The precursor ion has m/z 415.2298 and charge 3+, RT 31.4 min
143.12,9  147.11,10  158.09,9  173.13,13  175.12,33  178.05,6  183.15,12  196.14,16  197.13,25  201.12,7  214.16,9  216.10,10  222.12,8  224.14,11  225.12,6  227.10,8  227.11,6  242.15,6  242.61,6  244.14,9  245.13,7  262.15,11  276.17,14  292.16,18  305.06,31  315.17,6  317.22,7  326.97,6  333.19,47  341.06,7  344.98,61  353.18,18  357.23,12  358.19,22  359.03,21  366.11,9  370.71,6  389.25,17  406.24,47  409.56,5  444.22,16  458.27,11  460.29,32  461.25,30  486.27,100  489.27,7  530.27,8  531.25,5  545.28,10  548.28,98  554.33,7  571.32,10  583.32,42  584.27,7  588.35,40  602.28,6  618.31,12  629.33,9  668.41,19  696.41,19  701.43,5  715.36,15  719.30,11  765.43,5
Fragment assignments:
mz,ion
175.12,y1
262.15,y2
333.19,y3
461.25,y4
548.28,y5
244.14,b2
357.23,b3
486.27,b4
583.32,b5
292.16,b5(2+)
696.41,b6
158.09,y1-NH3
245.13,y2-NH3
444.22,y4-NH3
222.12,y4-H2O(2+)
530.27,y5-H2O
531.25,y5-NH3
370.71,y7-H2O(2+)
227.11,b2-NH3
765.43,b7-H2O
458.27,a4
668.41,a6
173.13,int LS-CO
201.12,int LS
216.10,int SQ
227.10,int EP
Peptide call: SRLEPLSQASR (near certain, 99%)
PTMs: none
Molecular formula: C51H90N18O18
Intensity explained: 50%
Bonds covered: 9 of 10
Source protein: VPS10 domain-containing receptor SorCS3 (Sorcs3, Q8VI51)
Protein positions: 85-95
Observed mass: 1242.668 Da
Residues the ladder does not order: S1-R2

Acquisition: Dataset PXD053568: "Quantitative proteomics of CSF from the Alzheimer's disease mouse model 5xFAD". Derived from Mus musculus. Experimental condition: material: cerebrospinal fluid. The peptides result from digestion with trypsin. Acquisition details: instrument Q Exactive HF, fragmentation HCD.